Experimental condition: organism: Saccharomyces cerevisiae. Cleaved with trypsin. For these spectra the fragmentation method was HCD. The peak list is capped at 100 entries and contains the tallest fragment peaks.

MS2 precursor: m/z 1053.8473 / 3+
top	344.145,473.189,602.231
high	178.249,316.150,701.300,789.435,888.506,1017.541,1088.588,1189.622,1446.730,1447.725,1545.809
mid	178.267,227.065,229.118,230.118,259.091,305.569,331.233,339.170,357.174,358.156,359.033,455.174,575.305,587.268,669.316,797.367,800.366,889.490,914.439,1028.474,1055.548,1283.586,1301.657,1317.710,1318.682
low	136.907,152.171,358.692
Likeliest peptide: (+42.01)-SDVEEVVEVQEETVVEQTAEVTIEDALK - very strong
Molecular formula: C134H219N31O56; Mass error: -1.3 ppm; Matched intensity: 71%; Order not fixed by the main ion series: S1-V3, E8-V9, Q10-V14, E16-Q17, T22-I23, E24-D25, A26-K28
Ion assignments:
331.233 y3+
575.305 y5+
789.435 y7+
888.506 y8+
1017.541 y9+
1088.588 y10+
1189.622 y11+
1446.730 y13+
1545.809 y14+
344.145 b3+
473.189 b4+
602.231 b5+
701.300 b6+
800.366 b7+
1028.474 b9+
227.065 b2-H2O+
455.174 b4-H2O+
316.150 a3+
229.118 int(VE)
259.091 int(EE)
357.174 int(EVQ)
1447.725 y13+ iso1